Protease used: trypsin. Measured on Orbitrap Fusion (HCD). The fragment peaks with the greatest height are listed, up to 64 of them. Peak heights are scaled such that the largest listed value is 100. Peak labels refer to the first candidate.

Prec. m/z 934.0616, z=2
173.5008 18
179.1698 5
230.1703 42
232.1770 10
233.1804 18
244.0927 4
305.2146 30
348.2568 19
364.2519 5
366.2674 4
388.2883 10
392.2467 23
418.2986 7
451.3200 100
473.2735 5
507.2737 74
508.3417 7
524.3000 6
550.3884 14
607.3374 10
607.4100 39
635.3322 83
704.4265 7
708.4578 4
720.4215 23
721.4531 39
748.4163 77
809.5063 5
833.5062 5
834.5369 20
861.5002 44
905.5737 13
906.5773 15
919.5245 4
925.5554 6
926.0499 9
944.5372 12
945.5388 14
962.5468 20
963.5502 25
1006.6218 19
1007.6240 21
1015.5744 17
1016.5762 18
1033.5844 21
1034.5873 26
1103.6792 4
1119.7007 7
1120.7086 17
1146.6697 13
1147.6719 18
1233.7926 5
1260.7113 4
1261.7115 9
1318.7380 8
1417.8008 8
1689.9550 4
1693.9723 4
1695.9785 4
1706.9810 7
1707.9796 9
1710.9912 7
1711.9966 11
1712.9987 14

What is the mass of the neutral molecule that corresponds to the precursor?
1866.109 Da, the result of (m/z minus 1.00728) times 2.

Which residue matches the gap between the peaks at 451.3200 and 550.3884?
Observed 99.0684, residue mass 99.0684, matched to valine (V).

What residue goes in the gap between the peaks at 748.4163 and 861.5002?
gap=113.0839; residue=leucine or isoleucine (L/I); residue mass=113.0841

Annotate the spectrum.
451.3200 is y(1)+ | 550.3884 is y(2)+ | 607.4100 is y(3)+ | 721.4531 is y(4)+ | 834.5369 is y(5)+ | 905.5737 is y(6)+ | 1006.6218 is y(7)+ | 1119.7007 is y(8)+ | 392.2467 is b(1)+ | 507.2737 is b(2)+ | 635.3322 is b(3)+ | 748.4163 is b(4)+ | 861.5002 is b(5)+ | 962.5468 is b(6)+ | 1033.5844 is b(7)+ | 1146.6697 is b(8)+ | 1260.7113 is b(9)+ | 704.4265 is y(4)-NH3+ | 944.5372 is b(6)-H2O+ | 1015.5744 is b(7)-H2O+ | 364.2519 is a(1)+ | 607.3374 is a(3)+ | 720.4215 is a(4)+ | 833.5062 is a(5)+ | 925.5554 is parent-NH3++ | 244.0927 is int DQ | 305.2146 is tag ion | 926.0499 is parent-NH3++ isotope | 945.5388 is b(6)-H2O+ isotope | 1007.6240 is y(7)+ isotope | 1016.5762 is b(7)-H2O+ isotope | 1034.5873 is b(7)+ isotope | 1147.6719 is b(8)+ isotope

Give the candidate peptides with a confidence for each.
[+304.2071]-SDQIITAINGVK[+304.2071], probability 0.99